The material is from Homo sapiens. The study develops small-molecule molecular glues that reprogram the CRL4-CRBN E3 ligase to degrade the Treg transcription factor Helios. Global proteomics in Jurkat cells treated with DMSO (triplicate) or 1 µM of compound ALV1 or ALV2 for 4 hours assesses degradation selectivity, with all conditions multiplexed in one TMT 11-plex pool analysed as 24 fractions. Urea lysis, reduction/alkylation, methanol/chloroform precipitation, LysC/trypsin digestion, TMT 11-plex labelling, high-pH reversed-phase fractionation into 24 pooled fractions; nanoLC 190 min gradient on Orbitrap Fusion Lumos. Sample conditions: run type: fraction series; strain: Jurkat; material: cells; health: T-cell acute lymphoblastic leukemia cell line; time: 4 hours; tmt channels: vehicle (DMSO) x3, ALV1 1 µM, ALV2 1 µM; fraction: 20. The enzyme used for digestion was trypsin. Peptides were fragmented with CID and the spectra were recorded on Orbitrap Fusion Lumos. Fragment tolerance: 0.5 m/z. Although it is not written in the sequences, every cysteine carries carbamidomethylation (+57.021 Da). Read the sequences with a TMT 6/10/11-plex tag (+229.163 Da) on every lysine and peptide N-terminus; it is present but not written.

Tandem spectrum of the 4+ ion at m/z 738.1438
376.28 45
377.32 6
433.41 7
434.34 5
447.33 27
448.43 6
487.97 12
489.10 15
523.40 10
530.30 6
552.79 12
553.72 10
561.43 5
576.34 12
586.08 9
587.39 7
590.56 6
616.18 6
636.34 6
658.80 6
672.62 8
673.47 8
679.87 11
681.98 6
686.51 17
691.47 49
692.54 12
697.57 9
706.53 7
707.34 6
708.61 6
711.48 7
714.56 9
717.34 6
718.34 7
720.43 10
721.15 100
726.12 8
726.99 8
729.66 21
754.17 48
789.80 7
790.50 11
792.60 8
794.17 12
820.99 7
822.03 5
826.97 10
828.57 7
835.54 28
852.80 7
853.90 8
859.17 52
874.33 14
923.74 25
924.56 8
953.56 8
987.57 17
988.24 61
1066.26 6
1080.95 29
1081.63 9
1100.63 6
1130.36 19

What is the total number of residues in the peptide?
Number of residues: 21.

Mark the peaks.
y1 at 376.28, y2 at 447.33, y3 at 576.34, y4 at 691.47, y5 at 790.50, y7 2+ at 552.79, b10 2+ at 686.51, b12 2+ at 794.17, b13 2+ at 874.33, b14 2+ at 923.74, b15 2+ at 987.57, b16 2+ at 1080.95, b17 2+ at 1130.36, b11-H2O 2+ at 721.15, y1 13C at 377.32, y2 13C at 448.43, y4 13C at 692.54

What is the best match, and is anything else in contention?
LQLDLHEPPVSQCVQWVDEAK (99%)

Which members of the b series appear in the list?
b10, b12, b13, b14, b15, b16 and b17.

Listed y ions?
y1, y2, y3, y4, y5 and y7.